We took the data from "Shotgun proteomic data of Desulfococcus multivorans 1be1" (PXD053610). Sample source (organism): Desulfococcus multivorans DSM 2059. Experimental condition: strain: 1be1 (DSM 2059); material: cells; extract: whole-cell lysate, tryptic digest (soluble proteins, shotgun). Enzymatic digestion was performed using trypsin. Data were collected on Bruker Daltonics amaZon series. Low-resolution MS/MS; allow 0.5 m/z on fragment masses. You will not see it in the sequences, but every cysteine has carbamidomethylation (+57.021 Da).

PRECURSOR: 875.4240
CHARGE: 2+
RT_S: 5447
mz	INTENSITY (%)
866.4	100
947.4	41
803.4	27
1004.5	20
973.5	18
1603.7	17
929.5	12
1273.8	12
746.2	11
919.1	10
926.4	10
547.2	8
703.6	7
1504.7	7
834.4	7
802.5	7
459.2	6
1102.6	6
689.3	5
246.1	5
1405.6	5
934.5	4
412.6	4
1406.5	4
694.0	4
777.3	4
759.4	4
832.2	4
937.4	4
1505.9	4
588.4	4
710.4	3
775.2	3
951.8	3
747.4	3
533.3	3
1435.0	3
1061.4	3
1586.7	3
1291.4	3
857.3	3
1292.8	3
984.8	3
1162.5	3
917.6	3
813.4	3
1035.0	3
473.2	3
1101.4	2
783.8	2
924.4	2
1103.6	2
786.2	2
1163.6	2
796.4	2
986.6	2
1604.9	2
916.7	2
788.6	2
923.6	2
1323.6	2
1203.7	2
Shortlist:
1. AGAFEATEGIGGTENVVK, probability 99%
Modified residues: none | Formula: C75H120N20O28 | Theoretical neutral mass: 1748.8581 Da | Precursor mass error: -14.1 ppm | Intensity explained: 71% | From protein: Electron transfer flavoprotein subunit alpha (dsmv_2379, S7V7F8) | Residues whose order the peaks leave open: A1-A6
Ions assigned: y2 (246.1) | b6 (547.2) | y5 (588.4) | y6 (689.3) | y7 (746.2) | b8-H2O (759.4) | b8 (777.3) | y8 (803.4) | b9 (834.4) | p-H2O²⁺ (866.4) | b10-H2O (929.5) | b10 (947.4) | y10 (973.5) | b11-H2O (986.6) | b11 (1004.5) | b12 (1061.4) | y11 (1102.6) | y11 iso1 (1103.6) | b13 (1162.5) | b13 iso1 (1163.6) | y12 (1203.7) | b14 (1291.4) | b15 (1405.6) | b15 iso1 (1406.5) | b16 (1504.7) | b16 iso1 (1505.9) | b17-NH3 (1586.7) | b17 (1603.7)